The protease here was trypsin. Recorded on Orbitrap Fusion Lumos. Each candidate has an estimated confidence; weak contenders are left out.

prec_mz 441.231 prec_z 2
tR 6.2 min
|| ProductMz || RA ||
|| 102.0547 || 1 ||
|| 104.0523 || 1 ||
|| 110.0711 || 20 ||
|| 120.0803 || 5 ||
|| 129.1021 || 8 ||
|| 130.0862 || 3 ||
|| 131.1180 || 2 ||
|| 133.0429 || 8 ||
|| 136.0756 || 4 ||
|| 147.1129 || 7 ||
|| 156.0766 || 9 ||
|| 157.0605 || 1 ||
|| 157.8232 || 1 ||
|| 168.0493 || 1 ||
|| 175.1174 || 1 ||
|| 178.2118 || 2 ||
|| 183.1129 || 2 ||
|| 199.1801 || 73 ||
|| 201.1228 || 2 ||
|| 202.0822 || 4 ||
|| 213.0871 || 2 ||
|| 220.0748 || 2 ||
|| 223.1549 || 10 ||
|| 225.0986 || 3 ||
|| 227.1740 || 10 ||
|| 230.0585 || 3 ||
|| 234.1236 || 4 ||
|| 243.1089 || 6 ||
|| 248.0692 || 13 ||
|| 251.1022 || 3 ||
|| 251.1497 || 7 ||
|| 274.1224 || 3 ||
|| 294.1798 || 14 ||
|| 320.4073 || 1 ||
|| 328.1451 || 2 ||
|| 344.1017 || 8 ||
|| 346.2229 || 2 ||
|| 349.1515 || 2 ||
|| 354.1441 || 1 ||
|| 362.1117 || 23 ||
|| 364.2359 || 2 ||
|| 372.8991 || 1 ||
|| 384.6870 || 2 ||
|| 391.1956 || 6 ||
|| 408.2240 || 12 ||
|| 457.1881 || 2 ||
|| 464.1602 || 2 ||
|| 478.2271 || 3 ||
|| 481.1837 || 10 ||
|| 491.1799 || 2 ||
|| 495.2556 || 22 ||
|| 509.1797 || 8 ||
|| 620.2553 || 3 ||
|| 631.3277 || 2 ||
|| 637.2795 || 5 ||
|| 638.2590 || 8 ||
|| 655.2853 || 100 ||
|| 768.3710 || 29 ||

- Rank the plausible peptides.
  LIC[Carbamidomethyl]SNFK (0.99)

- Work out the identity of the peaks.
  120.0803 = F immonium; 129.1021 = y1-H2O; 130.0862 = y1-NH3; 133.0429 = C(cam) immonium; 147.1129 = y1; 199.1801 = a2; 202.0822 = int(SN); 220.0748 = int(C[Carbamidomethyl]S-CO); 227.1740 = b2; 230.0585 = int(C[Carbamidomethyl]S-H2O); 248.0692 = int(C[Carbamidomethyl]S); 274.1224 = int(IC[Carbamidomethyl]); 294.1798 = y2; 328.1451 = y5^2; 344.1017 = int(C[Carbamidomethyl]SN-H2O); 349.1515 = int(SNF); 362.1117 = int(C[Carbamidomethyl]SN); 384.6870 = y6^2; 391.1956 = y3-NH3; 408.2240 = y3; 478.2271 = y4-NH3; 495.2556 = y4; 509.1797 = int(C[Carbamidomethyl]SNF); 637.2795 = y5-H2O; 638.2590 = y5-NH3; 655.2853 = y5; 768.3710 = y6

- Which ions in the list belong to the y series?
  y1, y2, y3, y4, y5 and y6.

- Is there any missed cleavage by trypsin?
  Zero.

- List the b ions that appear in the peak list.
  b2.